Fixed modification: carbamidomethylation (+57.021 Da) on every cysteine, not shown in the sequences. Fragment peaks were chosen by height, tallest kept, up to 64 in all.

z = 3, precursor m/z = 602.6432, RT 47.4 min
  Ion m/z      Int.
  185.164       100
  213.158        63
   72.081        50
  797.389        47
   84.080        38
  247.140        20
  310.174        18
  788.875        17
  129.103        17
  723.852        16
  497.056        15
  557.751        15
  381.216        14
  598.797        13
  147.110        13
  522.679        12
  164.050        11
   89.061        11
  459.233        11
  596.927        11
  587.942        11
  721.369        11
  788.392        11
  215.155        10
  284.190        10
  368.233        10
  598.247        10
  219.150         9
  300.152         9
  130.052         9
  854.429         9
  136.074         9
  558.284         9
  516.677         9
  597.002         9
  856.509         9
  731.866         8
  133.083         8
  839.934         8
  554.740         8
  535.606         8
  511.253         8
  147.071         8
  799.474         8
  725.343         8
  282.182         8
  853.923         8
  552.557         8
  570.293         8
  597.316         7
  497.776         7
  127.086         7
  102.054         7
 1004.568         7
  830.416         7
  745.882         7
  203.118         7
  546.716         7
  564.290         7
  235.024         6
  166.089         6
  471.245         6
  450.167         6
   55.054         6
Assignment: VLMLRPADGNETAGAYK (prob. 0.75)
Measured neutral mass: 1804.908 Da
Peaks accounted for: 147.11 y1; 310.17 y2; 381.22 y3; 731.87 y14 2+; 797.39 y15 2+; 853.92 y16 2+; 213.16 b2; 598.80 b11 2+; 830.42 b16 2+; 129.10 y1-H2O; 788.39 y15-H2O 2+; 788.88 y15-NH3 2+; 185.16 a2; 72.08 imm(V); 84.08 imm(K-NH3); 102.05 imm(E); 136.07 imm(Y); 854.43 y16 2+ isotope

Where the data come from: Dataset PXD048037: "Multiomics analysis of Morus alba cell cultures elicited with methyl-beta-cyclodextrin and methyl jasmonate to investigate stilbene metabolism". This one is from Morus alba. Sample details: material: suspension culture cells; extract: total protein, phenol extraction, tryptic digest. The proteins had been digested by trypsin. Recorded with CID fragmentation (instrument: 6550 iFunnel Q-TOF LC/MS).